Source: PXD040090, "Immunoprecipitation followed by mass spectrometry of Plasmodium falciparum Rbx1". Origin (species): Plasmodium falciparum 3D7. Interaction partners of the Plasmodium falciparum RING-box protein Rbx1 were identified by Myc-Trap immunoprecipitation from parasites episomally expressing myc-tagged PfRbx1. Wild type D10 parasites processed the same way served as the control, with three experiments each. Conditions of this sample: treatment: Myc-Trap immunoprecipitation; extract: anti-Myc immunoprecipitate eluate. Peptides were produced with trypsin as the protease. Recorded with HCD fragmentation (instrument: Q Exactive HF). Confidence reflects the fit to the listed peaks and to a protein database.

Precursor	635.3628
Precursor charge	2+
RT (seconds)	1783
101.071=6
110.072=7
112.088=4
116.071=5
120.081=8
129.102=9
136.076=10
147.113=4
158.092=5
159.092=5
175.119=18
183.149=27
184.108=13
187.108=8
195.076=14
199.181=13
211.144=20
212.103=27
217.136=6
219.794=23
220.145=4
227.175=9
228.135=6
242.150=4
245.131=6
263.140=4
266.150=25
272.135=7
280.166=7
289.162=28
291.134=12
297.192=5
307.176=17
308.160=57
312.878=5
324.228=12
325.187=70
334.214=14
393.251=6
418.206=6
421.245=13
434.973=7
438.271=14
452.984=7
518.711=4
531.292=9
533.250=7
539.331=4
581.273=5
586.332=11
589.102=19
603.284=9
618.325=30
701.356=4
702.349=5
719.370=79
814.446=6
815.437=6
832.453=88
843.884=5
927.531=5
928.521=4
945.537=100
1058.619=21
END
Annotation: 175.119: y1+ +R, 289.162: y2+ +N, 418.206: y3+ +E, 531.292: y4+ +L, 618.325: y5+ +S, 719.370: y6+ +T, 832.453: y7+ +L, 945.537: y8+ +L, 1058.619: y9+ +I, 212.103: b2+ +NP, 325.187: b3+ +I, 438.271: b4+ +L, 158.092: y1-NH3+, 272.135: y2-NH3+, 701.356: y6-H2O+, 702.349: y6-NH3+, 814.446: y7-H2O+, 927.531: y8-H2O+, 195.076: b2-NH3+, 307.176: b3-H2O+, 308.160: b3-NH3+, 421.245: b4-NH3+, 184.108: a2+, 297.192: a3+, 183.149: internal PI-CO, 199.181: internal IL-CO, 211.144: internal PI, 227.175: internal IL, 324.228: internal PIL, 112.088: Imm-R-NH3
Best match: NPILLTSLENR 0.99
Modified residues: none
Chemical formula: C55H96N16O18
Precursor error: +1.7 ppm
Cleavages seen: 9 of 10
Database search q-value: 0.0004
Protein match: VPS13 domain-containing protein, putative (PF3D7_1346400, C0H5H6)
Order not shown by the fragments: N1-P2